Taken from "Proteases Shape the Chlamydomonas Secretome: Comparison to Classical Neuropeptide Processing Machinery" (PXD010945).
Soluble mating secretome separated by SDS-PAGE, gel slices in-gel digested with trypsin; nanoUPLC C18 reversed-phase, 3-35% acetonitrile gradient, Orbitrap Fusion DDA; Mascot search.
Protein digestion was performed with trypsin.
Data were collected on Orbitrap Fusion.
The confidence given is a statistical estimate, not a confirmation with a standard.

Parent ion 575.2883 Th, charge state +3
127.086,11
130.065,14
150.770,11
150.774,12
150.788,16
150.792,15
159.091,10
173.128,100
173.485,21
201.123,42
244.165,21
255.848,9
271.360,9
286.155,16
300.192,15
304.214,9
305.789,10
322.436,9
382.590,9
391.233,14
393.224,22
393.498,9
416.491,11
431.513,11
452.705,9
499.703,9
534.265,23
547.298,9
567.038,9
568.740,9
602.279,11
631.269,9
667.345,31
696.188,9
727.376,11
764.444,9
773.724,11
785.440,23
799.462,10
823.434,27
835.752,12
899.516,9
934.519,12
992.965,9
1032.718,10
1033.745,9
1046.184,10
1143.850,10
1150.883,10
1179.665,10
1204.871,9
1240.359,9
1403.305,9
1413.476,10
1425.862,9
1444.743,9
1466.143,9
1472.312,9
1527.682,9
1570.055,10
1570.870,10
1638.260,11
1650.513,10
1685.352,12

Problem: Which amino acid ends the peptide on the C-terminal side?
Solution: Lysine (K)

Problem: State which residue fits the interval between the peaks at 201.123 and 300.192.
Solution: Observed 99.069, residue mass 99.068, matched to valine (V).

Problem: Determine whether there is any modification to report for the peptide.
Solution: Yes, the peptide is modified: oxidation on M8.

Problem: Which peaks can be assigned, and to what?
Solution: y(2) +PK 244.165; y(3) +F 391.233; y(5) +FE 667.345; y(7) +GV 823.434; y(9)^2 +PM(ox) 534.265; b(2) +TV 201.123; b(3) +V 300.192; a(2) 173.128; immonium W 159.091

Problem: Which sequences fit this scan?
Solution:
  TVVWNGPM(ox)GVFEFPK, very high

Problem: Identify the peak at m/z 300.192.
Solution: That peak, m/z 300.192, is b(3): the first 3 residues (TVV), charge 1+.

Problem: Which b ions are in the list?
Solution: b2 and b3.

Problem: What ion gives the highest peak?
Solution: Assignment for m/z 173.128: a(2), i.e. the first 2 residues (TV), charge 1+, minus CO.

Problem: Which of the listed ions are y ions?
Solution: y2, y3, y5, y7 and y9.